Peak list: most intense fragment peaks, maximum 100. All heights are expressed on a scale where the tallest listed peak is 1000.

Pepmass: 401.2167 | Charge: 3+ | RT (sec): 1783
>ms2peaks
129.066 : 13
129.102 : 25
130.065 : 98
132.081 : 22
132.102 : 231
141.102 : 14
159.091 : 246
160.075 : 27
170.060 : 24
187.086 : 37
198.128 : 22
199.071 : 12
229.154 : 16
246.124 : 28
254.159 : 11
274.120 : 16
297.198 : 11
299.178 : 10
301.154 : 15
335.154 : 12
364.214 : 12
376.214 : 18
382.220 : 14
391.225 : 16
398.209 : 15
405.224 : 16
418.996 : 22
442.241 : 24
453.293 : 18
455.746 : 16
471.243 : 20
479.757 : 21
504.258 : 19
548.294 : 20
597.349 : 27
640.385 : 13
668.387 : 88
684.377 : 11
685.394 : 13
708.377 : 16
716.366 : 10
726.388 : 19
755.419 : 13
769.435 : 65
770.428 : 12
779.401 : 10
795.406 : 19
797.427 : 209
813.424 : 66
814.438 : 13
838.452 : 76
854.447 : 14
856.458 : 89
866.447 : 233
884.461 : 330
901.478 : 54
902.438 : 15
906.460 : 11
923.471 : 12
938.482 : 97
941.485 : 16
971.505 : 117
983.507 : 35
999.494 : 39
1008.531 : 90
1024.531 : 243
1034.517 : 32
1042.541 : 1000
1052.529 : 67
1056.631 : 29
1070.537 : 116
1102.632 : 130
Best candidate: APRKSGAESWL
Estimated confidence: 99%
Modified residues: none | Monoisotopic mass: 1200.6251 Da | Precursor mass error: +2.6 ppm | Intensity explained: 58% | Bond coverage: 6 of 10 | Protein: Protein ecdysoneless homolog (ECD, O95905) | Residues: 150-160 | Species: Homo sapiens | Observed mass: 1200.628 Da | Residues whose order the peaks leave open: A1-K4, S5-G6
Peak assignments: y1 = 132.102 | a2 = 141.102 | W immonium = 159.091 | a3 = 297.198 | b6++ = 299.178 | b4 = 453.293 | b6 = 597.349 | a7 = 640.385 | b7 = 668.387 | a8 = 769.435 | b8 = 797.427 | b9-H2O = 866.447 | b9 = 884.461 | a10 = 1042.541 | b10-H2O = 1052.529 | b10 = 1070.537

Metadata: The biological source of the sample is Homo sapiens. Sample conditions: strain: C1R.B*07:02; material: B-lymphoblastoid cells; genotype: transfected with HLA-B*07:02; treatment: uninfected; extract: HLA class I peptides immunopurified with W6/32 antibody; fraction: pool 8. Proteolytic digestion was not part of the sample preparation. Data acquired on Q Exactive.